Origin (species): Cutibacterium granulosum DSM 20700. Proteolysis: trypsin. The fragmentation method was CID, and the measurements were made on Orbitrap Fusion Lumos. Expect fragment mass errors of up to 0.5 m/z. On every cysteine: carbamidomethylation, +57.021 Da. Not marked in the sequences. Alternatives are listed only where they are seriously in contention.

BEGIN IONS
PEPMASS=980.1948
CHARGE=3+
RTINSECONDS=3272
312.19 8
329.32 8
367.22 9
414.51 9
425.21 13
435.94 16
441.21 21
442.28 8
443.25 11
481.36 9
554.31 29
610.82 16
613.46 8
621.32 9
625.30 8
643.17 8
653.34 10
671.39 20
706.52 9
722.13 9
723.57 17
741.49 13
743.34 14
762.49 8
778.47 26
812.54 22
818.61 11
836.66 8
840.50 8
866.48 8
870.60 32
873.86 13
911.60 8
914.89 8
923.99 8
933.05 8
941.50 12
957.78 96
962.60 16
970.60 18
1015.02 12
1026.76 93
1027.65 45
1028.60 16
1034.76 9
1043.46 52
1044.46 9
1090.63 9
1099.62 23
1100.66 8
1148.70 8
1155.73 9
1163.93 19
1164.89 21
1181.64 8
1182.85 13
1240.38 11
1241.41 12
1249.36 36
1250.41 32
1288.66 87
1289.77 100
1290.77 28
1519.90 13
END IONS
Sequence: SLGAIGLEIGPISDVTPVPHN(deam)GCRPPKR
ID confidence: 0.80
Not ruled out: n/a
Precursor neutral mass: 2937.563 Da
Assignments: 312.19 -> b4-NH3; 329.32 -> b4; 435.94 -> y7^2+; 481.36 -> b6-H2O; 653.34 -> y5; 741.49 -> b8; 762.49 -> b16^2+; 836.66 -> b9-H2O; 870.60 -> y7; 911.60 -> b10; 1015.02 -> y18^2+; 1043.46 -> y19^2+; 1090.63 -> y20-H2O^2+; 1099.62 -> y20^2+; 1163.93 -> y21^2+; 1240.38 -> y23-H2O^2+; 1249.36 -> y23^2+